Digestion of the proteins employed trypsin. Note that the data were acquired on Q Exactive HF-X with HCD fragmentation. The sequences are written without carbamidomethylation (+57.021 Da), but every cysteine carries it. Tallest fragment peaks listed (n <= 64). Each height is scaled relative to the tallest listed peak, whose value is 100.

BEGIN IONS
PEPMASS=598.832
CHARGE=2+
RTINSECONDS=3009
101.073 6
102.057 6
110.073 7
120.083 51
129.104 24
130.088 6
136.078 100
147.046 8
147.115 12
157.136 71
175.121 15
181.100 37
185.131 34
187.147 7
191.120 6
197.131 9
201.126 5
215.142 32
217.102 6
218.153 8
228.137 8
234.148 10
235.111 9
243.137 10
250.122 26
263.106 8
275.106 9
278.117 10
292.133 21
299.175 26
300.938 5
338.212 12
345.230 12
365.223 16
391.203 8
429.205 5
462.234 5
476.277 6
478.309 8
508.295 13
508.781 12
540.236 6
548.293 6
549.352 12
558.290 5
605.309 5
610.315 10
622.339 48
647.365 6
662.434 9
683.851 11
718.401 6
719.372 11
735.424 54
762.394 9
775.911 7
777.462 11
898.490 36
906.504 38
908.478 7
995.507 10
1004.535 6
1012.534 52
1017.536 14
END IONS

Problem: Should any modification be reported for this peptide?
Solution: None.

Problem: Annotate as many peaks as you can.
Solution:
175.121 y1
345.230 y3
508.295 y4
622.339 y5
735.424 y6
898.490 y7
1012.534 y8
185.131 b2
299.175 b3
605.309 y5-NH3
718.401 y6-NH3
995.507 y8-NH3
1004.535 b9-H2O
157.136 a2
228.137 internal-LN
250.122 internal-NY-CO
278.117 internal-NY
391.203 internal-LNY
136.078 Imm-Y

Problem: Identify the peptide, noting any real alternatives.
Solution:
  ALNYLNYGLR	almost certain, 99%